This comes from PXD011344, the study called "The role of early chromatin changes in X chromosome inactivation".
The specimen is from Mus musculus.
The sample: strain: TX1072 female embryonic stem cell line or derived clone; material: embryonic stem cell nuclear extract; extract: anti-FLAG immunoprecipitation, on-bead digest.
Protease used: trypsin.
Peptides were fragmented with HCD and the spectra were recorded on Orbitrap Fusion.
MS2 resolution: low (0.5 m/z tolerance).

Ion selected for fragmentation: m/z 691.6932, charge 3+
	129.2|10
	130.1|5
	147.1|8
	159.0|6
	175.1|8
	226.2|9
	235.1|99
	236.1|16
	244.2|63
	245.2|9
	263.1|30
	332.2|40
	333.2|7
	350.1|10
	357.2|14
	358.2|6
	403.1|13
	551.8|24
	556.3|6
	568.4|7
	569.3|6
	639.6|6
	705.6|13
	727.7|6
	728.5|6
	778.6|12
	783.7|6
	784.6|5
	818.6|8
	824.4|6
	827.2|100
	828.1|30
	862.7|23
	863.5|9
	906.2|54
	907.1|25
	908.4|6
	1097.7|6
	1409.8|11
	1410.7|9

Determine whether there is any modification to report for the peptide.
No, none.

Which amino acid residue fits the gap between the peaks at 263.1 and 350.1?
The residue matching the gap of 87.0 is serine (S), residue mass 87.0.

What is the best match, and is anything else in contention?
DFSAPTLEDHFNKTILPK
How sure: 99%
Close rivals: none found

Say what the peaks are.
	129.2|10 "y1-H2O"
	130.1|5 "none"
	147.1|8 "y1"
	159.0|6 "none"
	175.1|8 "none"
	226.2|9 "y2-H2O"
	235.1|99 "a2"
	236.1|16 "none"
	244.2|63 "y2"
	245.2|9 "none"
	263.1|30 "b2"
	332.2|40 "b3-H2O"
	333.2|7 "none"
	350.1|10 "b3"
	357.2|14 "y3"
	358.2|6 "none"
	403.1|13 "b4-H2O"
	551.8|24 "y14+++"
	556.3|6 "none"
	568.4|7 "none"
	569.3|6 "none"
	639.6|6 "none"
	705.6|13 "none"
	727.7|6 "y12++"
	728.5|6 "none"
	778.6|12 "y13++"
	783.7|6 "none"
	784.6|5 "none"
	818.6|8 "none"
	824.4|6 "none"
	827.2|100 "y14++"
	828.1|30 "none"
	862.7|23 "y15++"
	863.5|9 "none"
	906.2|54 "y16++"
	907.1|25 "none"
	908.4|6 "none"
	1097.7|6 "y9"
	1409.8|11 "none"
	1410.7|9 "none"

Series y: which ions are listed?
y1, y2, y3, y9, y12, y13, y14, y15 and y16.

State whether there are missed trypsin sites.
Missed cleavage count: 1; located after K13.